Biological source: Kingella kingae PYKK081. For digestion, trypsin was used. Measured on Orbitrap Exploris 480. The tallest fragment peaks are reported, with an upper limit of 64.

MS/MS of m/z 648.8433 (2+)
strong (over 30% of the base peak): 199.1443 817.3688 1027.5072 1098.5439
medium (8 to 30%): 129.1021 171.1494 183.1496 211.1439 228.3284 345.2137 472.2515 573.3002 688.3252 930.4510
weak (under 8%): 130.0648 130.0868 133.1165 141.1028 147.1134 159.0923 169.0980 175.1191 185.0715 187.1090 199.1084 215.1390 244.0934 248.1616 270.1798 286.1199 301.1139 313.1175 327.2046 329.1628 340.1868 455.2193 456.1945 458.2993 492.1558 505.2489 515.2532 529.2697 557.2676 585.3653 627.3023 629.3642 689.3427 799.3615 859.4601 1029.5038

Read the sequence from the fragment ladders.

The precursor has m/z 648.8433 and charge 2+, which gives a neutral mass of 1295.672 Da.

The y-ion series, read from the C-terminus, with a start of 19.018 (water plus a proton):
y1 175.1191: +156.1013 = R
y? 472.2515: +297.1324 = a gap, not read here
y? 573.3002: +101.0487 = T
y? 688.3252: +115.0250 = D
y? 817.3688: +129.0436 = E
y? 930.4510: +113.0822 = L/I
y? 1027.5072: +97.0562 = P
y? 1098.5439: +71.0367 = A
Delta mass, final y ion to intact peptide (MH+): 198.14 = possibly V + V

b series from the N-terminal end, starting value H+ (1.007):
b2 199.1443: +198.1370 = possibly V + V
b3 270.1798: +71.0355 = A

Combined: <gap 198.1370>APLEDT<gap 297.1324>R. These steps give only the mass of each gap. L = Leu or Ile.

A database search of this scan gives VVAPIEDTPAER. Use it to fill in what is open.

- VV: calculated 198.137, observed 198.1370
- PAE: calculated 297.132, observed 297.1324
Total: 1295.672 Da calculated, 1295.672 Da from the precursor.

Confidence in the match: 99%
Fragment annotation: 175.1191 (y1); 472.2515 (y4); 573.3002 (y5); 688.3252 (y6); 817.3688 (y7); 930.4510 (y8); 1027.5072 (y9); 1098.5439 (y10); 199.1443 (b2); 270.1798 (b3); 799.3615 (y7-H2O); 505.2489 (y9-H2O 2+); 171.1494 (a2); 141.1028 (int. AP-CO); 169.0980 (int. AP); 183.1496 (int. PI-CO); 199.1084 (int. TP); 211.1439 (int. PI); 340.1868 (int. PIE)